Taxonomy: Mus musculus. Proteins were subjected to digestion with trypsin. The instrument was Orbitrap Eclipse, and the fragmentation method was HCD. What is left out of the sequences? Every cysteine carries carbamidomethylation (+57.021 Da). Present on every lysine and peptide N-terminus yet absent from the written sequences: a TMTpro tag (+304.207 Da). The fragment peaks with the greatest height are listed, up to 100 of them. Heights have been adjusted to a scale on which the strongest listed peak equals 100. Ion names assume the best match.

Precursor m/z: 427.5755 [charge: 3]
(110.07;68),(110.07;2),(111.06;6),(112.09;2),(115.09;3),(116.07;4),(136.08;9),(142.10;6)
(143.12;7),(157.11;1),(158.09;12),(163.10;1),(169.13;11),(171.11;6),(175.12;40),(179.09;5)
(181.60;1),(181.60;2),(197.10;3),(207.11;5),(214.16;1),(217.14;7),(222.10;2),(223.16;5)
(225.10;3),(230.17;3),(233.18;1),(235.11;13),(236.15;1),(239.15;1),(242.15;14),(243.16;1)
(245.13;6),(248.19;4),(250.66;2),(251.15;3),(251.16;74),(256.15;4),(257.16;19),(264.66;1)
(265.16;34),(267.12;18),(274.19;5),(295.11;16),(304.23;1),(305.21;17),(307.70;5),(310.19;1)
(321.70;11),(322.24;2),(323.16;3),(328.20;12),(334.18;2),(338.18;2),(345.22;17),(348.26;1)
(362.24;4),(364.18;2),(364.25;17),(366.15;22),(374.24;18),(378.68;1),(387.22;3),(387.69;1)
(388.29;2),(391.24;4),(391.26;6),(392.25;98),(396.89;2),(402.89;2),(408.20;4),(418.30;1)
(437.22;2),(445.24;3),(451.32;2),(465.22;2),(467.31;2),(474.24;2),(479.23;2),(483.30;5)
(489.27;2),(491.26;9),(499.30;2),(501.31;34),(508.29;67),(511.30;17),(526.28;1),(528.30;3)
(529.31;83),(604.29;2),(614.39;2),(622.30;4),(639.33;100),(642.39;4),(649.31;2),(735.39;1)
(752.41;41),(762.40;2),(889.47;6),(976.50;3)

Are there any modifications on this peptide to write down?
None to report.

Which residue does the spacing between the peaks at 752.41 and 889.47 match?
For a gap of 137.06, the match is histidine (H), with residue mass 137.06.

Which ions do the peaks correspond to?
175.12 = y1, 274.19 = y2, 345.22 = y3, 508.29 = y4, 639.33 = y5, 752.41 = y6, 889.47 = y7, 445.24 = y7^2, 392.25 = b1, 529.31 = b2, 265.16 = b2^2, 642.39 = b3, 321.70 = b3^2, 387.22 = b4^2, 157.11 = y1-H2O, 158.09 = y1-NH3, 257.16 = y2-NH3, 328.20 = y3-NH3, 491.26 = y4-NH3, 622.30 = y5-NH3, 735.39 = y6-NH3, 511.30 = b2-H2O, 256.15 = b2-H2O^2, 364.25 = a1, 501.31 = a2, 614.39 = a3, 143.12 = internal AV-CO, 171.11 = internal AV, 207.11 = internal YA-CO, 217.14 = internal LM-CO, 223.16 = internal HL-CO, 235.11 = internal YA, 245.13 = internal LM, 251.15 = internal HL, 267.12 = internal MY-CO, 295.11 = internal MY, 334.18 = internal YAV, 366.15 = internal MYA, 408.20 = internal LMY, 465.22 = internal MYAV, 479.23 = internal LMYA, 110.07 = H immonium, 112.09 = R-NH3 immonium, 136.08 = Y immonium, 305.21 = cleaved tag

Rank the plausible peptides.
SHLMYAVR
Probability correct: 0.99
Alternative assignments: nothing close

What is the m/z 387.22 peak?
m/z 387.22: b4^2, the first 4 residues (SHLM), charge 2+.

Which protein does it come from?
TSC22 domain family protein 1 (Tsc22d1, P62500), residues 997 to 1004 (other genes whose proteins hold it: 1).